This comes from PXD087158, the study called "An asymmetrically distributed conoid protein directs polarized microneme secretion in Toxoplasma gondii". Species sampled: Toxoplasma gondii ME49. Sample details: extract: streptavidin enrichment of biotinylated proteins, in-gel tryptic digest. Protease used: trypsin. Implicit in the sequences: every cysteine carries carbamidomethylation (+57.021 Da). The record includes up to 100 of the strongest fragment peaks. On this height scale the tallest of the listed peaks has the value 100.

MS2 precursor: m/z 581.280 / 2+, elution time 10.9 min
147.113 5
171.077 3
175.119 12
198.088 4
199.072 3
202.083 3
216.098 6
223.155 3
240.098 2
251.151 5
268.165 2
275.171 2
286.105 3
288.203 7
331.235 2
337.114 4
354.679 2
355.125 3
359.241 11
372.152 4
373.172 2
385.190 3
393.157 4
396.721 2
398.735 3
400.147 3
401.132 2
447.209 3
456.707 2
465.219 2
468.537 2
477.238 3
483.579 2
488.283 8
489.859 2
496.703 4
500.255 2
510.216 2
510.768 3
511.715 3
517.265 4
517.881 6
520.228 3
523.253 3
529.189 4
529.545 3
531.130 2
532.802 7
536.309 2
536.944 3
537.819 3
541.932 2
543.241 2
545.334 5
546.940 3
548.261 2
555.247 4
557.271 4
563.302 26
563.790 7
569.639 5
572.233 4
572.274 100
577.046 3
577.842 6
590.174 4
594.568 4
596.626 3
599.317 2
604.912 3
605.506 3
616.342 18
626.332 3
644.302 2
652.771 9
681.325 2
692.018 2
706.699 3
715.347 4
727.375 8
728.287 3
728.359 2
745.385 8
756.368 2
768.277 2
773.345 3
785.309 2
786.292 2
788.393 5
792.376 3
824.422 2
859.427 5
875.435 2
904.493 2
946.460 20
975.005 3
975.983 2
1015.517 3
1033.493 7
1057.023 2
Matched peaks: y1 175.119 | y2 288.203 | y3 359.241 | y4 488.283 | y5 616.342 | y6 745.385 | y7 859.427 | y8 946.460 | y9 1033.493 | b2 216.098 | y5-NH3 599.317 | y6-H2O 727.375 | y6-NH3 728.359 | y8-NH3++ 465.219 | b2-H2O 198.088 | b2-NH3 199.072 | b3-NH3 286.105 | b4-NH3 400.147 | b5-NH3 529.189 | b7-H2O 785.309 | b7-NH3 786.292 | precursor-H2O++ 572.274 | int(SN) 202.083 | int(NEQ) 372.152
Peptide: QSSNEQEALR, 0.99
Mods: none | Chemical formula: C45H76N16O20 | Calculated mass: 1160.5422 Da | Share of listed intensity explained: 48% | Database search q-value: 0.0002 | Protein match: GYF domain-containing protein (TGME49_298610, A0A125YK80) | Position in protein: 1431-1440 | Taxon: Toxoplasma gondii | Measured neutral mass: 1160.545 Da | Stretches of unproven order: none